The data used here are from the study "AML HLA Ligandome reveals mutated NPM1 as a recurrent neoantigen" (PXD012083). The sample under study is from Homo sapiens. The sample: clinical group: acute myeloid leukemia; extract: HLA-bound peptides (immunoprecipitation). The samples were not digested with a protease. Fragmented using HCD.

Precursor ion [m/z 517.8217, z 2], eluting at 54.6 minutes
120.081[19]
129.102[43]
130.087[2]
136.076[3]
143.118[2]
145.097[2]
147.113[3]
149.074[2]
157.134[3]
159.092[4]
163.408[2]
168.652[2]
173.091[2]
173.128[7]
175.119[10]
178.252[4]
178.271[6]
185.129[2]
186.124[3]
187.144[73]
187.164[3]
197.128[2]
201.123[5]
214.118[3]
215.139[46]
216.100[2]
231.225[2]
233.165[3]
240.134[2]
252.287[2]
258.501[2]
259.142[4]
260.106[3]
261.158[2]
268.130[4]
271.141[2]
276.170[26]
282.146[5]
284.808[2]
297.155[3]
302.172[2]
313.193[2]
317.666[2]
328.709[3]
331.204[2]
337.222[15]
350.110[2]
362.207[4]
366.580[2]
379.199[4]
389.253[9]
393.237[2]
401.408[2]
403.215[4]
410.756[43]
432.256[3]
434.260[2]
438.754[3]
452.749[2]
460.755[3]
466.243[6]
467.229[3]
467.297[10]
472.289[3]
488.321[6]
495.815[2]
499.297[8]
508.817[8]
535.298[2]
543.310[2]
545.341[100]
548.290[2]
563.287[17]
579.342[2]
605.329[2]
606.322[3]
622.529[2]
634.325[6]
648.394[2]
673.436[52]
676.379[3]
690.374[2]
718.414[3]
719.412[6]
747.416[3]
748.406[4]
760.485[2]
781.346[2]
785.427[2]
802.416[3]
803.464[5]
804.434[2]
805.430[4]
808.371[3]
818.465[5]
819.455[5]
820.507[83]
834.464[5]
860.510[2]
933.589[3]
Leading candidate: TLFKGVITR
Chance of being right: 0.99
Calculated mass: 1033.6284 Da
Explained intensity: 65%
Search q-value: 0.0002
Organism: Homo sapiens
Precursor neutral mass: 1033.629 Da
Order not shown by the fragments: none
Matched peaks:
120.08 → imm(F)
175.12 → y1
186.12 → int. KG
187.14 → a2
197.13 → b2-H2O
215.14 → b2
233.17 → int. LF-CO
259.14 → y2-NH3
261.16 → int. LF
276.17 → y2
328.71 → y6-NH3(2+)
337.22 → y6(2+)
362.21 → b3
389.25 → y3
410.76 → y7(2+)
467.30 → y8(2+)
472.29 → b4-H2O
488.32 → y4
508.82 → precursor-H2O(2+)
545.34 → y5
673.44 → y6
820.51 → y7
933.59 → y8